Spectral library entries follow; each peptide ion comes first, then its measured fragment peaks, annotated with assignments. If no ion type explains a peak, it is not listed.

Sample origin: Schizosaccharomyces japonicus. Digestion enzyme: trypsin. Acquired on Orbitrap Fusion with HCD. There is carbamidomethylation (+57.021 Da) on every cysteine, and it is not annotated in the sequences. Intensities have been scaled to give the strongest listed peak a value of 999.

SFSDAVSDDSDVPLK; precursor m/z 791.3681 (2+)
207.113		183 [a2]
235.108		151 [b2]
357.249		402 [y3]
419.153		67 [b4-H2O]
437.164		102 [b4]
456.315		70 [y4]
490.195		169 [b5-H2O]
508.206		102 [b5]
658.374		66 [y6]
773.402		125 [y7]
888.427		103 [y8]
975.463		999 [y9]
1074.529		382 [y10]
1145.567		195 [y11]
1260.597		72 [y12]
1347.607		149 [y13]
ID confidence: 0.99

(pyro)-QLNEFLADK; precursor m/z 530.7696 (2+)
120.080		87 [imm. F]
130.086		98 [y1-NH3]
147.112		171 [y1]
197.128		344 [a2]
225.123		144 [b2]
226.082		131 [internal NE-H2O]
244.093		242 [internal NE]
262.140		339 [y2]
333.177		866 [y3]
339.166		528 [b3]
391.159		91 [internal NEF]
440.217		101 [a4]
446.261		673 [y4]
451.179		90 [b4-NH3]
468.211		427 [b4]
593.330		999 [y5]
598.249		93 [b5-NH3]
615.280		198 [b5]
704.361		173 [y6-H2O]
722.373		352 [y6]
836.411		219 [y7]
ID confidence: 0.99